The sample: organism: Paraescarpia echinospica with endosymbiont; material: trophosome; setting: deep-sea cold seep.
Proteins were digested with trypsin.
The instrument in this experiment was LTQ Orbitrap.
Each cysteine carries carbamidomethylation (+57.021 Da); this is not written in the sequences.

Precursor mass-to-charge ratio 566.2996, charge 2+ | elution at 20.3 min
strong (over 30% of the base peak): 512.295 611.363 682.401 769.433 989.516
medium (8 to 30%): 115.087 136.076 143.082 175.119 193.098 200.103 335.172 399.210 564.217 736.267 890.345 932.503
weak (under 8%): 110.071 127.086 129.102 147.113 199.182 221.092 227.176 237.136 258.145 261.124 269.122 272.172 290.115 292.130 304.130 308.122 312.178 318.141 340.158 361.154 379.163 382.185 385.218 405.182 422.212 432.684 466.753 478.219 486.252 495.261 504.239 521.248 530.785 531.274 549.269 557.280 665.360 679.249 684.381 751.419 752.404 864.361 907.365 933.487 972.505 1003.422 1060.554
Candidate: AAGYSAVISHR
How sure: secure, 99%
PTMs: none | Calculated mass: 1130.5833 Da | Precursor error: +1.2 ppm | Share of listed intensity explained: 73% | Backbone bonds with an ion: 10 of 10 | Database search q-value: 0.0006 | Neutral mass: 1130.585 Da
Assignments: y7 769.433, y4 512.295, y9 989.516, y6 682.401, y5 611.363, imm(Y) 136.076, y3 399.210, int(GY-CO) 193.098, b3 200.103, y1 175.119, b2 143.082, y8 932.503, a2 115.087, y9(2+) 495.261, y7-NH3 752.404, y2 312.178, int(GYS-H2O) 290.115, y3-NH3 382.185, y10(2+) 530.785, y7(2+) 385.218, y7-H2O 751.419, imm(H) 110.071, int(GY) 221.092, y9-H2O(2+) 486.252, y10 1060.554, int(GYS) 308.122, int(SAV) 258.145, y8(2+) 466.753, int(AGY) 292.130, int(AGYS) 379.163